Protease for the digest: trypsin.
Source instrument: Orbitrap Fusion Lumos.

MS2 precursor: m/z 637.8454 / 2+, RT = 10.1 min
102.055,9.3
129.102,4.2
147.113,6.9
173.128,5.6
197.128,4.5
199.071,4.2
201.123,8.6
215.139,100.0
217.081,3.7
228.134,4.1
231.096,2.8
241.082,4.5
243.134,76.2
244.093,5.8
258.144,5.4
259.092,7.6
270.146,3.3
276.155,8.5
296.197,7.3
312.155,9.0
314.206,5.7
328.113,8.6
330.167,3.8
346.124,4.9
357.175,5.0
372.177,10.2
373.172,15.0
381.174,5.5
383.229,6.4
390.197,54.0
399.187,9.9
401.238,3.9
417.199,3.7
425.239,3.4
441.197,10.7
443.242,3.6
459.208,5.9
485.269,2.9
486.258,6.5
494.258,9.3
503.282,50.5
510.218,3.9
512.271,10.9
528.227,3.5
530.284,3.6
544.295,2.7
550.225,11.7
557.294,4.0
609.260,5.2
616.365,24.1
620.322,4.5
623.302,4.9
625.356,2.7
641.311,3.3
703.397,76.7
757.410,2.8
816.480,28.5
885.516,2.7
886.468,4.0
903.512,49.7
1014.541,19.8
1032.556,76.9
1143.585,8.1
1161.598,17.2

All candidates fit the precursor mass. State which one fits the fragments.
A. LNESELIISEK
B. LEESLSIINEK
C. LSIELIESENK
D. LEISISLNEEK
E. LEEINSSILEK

Which one? B, LEESLSIINEK. Compare the matched b and y ions: 5 for A, 13 for B, 7 for C, 6 for D and 9 for E.

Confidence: confident, 99%
Assigned peaks: 215.139 is a2; 1032.556 is y9; 703.397 is y6; 243.134 is b2; 390.197 is y3; 503.282 is y4; 903.512 is y8; 816.480 is y7; 616.365 is y5; 1014.541 is y9-H2O; 1161.598 is y10; 373.172 is y3-NH3; 441.197 is b4-H2O; 372.177 is b3; 102.055 is immonium E; 312.155 is ESL-H2O internal; 328.113 is EES-H2O internal; 201.123 is SL internal; 276.155 is y2; 1143.585 is y10-H2O; 259.092 is EE internal; 296.197 is LSI-H2O internal; 147.113 is y1; 486.258 is y4-NH3; 459.208 is b4; 244.093 is NE internal; 314.206 is LSI internal; 173.128 is SL-CO internal; 258.144 is y2-H2O; 357.175 is INE internal; 346.124 is EES internal; 241.082 is EE-H2O internal; 199.071 is ES-H2O internal; 129.102 is y1-H2O; 228.134 is IN internal; 401.238 is SLSI internal; 330.167 is ESL internal; 217.081 is ES internal; 417.199 is ESLS internal; 641.311 is b6-H2O; 485.269 is y4-H2O; 231.096 is EE-CO internal